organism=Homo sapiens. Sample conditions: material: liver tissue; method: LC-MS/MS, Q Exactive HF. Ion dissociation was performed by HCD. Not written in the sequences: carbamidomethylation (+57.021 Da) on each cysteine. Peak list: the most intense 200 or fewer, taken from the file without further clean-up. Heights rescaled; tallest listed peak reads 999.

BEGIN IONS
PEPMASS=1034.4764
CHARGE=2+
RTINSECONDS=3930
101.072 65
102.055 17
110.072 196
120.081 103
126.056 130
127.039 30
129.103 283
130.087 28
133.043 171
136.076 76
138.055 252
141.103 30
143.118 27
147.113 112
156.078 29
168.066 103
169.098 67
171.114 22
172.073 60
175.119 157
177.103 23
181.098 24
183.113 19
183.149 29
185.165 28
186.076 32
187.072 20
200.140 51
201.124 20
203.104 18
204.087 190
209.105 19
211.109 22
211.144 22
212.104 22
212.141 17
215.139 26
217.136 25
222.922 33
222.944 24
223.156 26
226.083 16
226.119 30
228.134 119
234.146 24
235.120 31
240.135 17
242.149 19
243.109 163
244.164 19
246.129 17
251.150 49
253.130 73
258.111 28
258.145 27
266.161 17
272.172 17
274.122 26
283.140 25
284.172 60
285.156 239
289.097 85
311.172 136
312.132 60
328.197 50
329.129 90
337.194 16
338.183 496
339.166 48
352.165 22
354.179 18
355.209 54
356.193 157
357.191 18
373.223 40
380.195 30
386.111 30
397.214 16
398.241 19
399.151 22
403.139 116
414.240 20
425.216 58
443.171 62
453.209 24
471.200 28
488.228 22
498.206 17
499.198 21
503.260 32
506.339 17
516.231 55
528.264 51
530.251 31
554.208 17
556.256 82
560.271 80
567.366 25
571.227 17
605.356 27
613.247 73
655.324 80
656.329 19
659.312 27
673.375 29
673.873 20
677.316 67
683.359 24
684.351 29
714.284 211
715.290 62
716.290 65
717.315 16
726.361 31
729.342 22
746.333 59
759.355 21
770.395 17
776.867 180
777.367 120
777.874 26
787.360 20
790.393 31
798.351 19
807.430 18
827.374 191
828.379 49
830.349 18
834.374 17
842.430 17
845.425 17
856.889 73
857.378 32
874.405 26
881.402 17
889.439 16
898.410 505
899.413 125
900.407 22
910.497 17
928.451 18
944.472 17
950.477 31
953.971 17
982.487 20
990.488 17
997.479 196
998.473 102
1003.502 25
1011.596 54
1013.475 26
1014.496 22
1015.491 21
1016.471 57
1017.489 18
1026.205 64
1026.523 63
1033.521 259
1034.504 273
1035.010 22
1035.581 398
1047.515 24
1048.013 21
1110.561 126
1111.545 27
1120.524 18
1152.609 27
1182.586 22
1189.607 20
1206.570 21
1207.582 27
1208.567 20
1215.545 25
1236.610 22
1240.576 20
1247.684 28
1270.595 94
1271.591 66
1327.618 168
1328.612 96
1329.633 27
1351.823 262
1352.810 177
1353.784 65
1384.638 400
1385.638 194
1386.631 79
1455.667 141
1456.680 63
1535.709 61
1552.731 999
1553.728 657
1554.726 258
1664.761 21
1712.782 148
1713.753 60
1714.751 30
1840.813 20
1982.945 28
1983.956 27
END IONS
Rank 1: INGACPAGGCLVALTCDYR
How sure: 0.99
Molecular formula: C85H138N26O28S3
Precursor error: +2.2 ppm
Matched intensity: 55%
Bonds covered: 17 of 18
Source protein: Enoyl-CoA delta isomerase 1, mitochondrial (ECI1, P42126)
Measured neutral mass: 2066.938 Da
Peaks accounted for: 133.043 = imm C(cam) | 136.076 = imm Y | 141.103 = int(PA-CO) | 143.118 = int(VA-CO) | 169.098 = int(PA) | 171.114 = int(VA) | 172.073 = int(NG) | 175.119 = y1 | 200.140 = a2 | 211.109 = b2-NH3 | 215.139 = int(LT) | 226.119 = int(PAG) | 228.134 = b2 | 243.109 = int(NGA) | 246.129 = int(CL-CO) | 274.122 = int(CL) | 283.140 = int(PAGG) | 285.156 = b3 | 289.097 = int(GAC) | 328.197 = a4 | 329.129 = int(ACP) | 338.183 = y2 | 339.166 = b4-NH3 | 356.193 = b4 | 403.139 = int(NGAC) | 443.171 = int(PAGGC) | 453.209 = y3 | 488.228 = a5 | 499.198 = b5-NH3 | 516.231 = b5 | 556.256 = int(PAGGCL) | 613.247 = y4 | 714.284 = y5 | 715.290 = y5 13C | 776.867 = y14^2 | 777.367 = y14^2 13C | 777.874 = y14^2 13C2 | 798.351 = b9 | 827.374 = y6 | 828.379 = y6 13C | 856.889 = y15^2 | 898.410 = y7 | 899.413 = y7 13C | 997.479 = y8 | 1110.561 = y9 | 1270.595 = y10 | 1271.591 = y10 13C | 1327.618 = y11 | 1328.612 = y11 13C | 1384.638 = y12 | 1385.638 = y12 13C | 1386.631 = y12 13C2 | 1455.667 = y13 | 1456.680 = y13 13C | 1535.709 = y14-NH3 | 1552.731 = y14 | 1553.728 = y14 13C | 1554.726 = y14 13C2 | 1713.753 = b17-NH3 | 1714.751 = b17-NH3 13C | 1840.813 = y17